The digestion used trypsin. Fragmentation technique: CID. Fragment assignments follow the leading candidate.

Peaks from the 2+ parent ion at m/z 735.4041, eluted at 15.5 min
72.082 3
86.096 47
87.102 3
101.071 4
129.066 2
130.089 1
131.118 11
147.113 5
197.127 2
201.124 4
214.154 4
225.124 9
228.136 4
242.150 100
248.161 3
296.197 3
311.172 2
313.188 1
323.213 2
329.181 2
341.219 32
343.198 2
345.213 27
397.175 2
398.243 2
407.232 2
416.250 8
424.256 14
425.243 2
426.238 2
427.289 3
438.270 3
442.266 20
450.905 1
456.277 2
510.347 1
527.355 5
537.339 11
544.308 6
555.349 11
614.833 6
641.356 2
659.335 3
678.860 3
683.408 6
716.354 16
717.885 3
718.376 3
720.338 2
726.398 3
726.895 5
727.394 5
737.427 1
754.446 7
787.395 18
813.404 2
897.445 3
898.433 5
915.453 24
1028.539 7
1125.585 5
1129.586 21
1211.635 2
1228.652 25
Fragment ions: 147.113 (y1+ +K), 248.161 (y2+ +T), 345.213 (y3+ +P), 416.250 (y4+ +A), 544.308 (y5+ +Q), 659.335 (y6+ +D), 716.354 (y7+ +G), 787.395 (y8+ +A), 915.453 (y9+ +Q), 1028.539 (y10+ +I), 1129.586 (y11+ +T), 1228.652 (y12+ +V), 614.833 (y12++), 678.860 (y13++ +Q), 242.150 (b2+ +IQ), 341.219 (b3+ +V), 442.266 (b4+ +T), 555.349 (b5+ +I), 683.408 (b6+ +Q), 754.446 (b7+ +A), 1125.585 (b11+), 130.089 (y1-NH3+), 398.243 (y4-H2O+), 897.445 (y9-H2O+), 898.433 (y9-NH3+), 1211.635 (y12-NH3+), 225.124 (b2-NH3+), 424.256 (b4-H2O+), 425.243 (b4-NH3+), 537.339 (b5-H2O+), 214.154 (a2+), 527.355 (a5+), 726.398 (parent-H2O++), 726.895 (parent-NH3++), 129.066 (int(AG)), 201.124 (int(VT)), 228.136 (int(QV)), 311.172 (int(QVT-H2O)), 313.188 (int(IQA)), 329.181 (int(QVT)), 343.198 (int(TIQ)), 72.082 (imm(V)), 86.096 (imm(L/I)), 101.071 (imm(Q)), 727.394 (parent-NH3++ M+1)
Match: IQVTIQAGDQAPTK
Estimated confidence: near certain
Runners-up: nothing close
Calculated mass: 1468.7886 Da
Bonds covered: 13 of 13
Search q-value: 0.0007
Precursor neutral mass: 1468.794 Da
Order taken from the database: none